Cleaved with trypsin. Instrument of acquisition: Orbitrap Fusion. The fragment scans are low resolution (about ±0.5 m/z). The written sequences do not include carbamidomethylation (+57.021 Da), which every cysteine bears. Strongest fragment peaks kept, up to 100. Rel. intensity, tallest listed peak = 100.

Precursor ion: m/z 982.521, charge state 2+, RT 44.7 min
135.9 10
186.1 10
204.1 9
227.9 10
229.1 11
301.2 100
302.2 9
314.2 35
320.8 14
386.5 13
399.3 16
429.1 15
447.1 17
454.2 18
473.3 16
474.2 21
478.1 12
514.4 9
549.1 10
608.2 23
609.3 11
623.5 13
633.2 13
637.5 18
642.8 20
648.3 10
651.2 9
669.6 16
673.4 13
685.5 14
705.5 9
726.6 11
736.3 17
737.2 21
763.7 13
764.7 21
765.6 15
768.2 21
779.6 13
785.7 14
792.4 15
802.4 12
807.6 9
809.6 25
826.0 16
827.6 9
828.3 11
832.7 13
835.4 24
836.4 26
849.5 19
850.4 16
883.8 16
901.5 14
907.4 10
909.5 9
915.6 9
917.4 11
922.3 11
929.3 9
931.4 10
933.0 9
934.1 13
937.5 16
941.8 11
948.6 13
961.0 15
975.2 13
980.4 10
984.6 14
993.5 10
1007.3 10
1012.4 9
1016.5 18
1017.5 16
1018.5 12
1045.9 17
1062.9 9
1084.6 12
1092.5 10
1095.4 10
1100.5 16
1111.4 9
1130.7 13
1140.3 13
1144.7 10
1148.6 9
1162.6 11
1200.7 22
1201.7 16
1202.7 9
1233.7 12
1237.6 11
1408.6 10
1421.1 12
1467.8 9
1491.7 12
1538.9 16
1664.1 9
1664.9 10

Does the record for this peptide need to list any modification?
None to report.

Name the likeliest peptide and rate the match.
VVDIAEHALTIEVTGDPGK
Estimated probability: 0.99
Alternatives: nothing close

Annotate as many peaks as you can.
y2 = 204.1; y3 = 301.2; y5 = 473.3; y7 = 673.4; y8 = 802.4; y9 = 915.6; y10 = 1016.5; y12 = 1200.7; y13++ = 669.6; y16++ = 826.0; y18++ = 933.0; b3 = 314.2; b8 = 835.4; b9 = 948.6; b11 = 1162.6; y2-H2O = 186.1; b11-H2O = 1144.7; y12 iso1 = 1201.7

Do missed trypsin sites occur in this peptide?
Count: 0.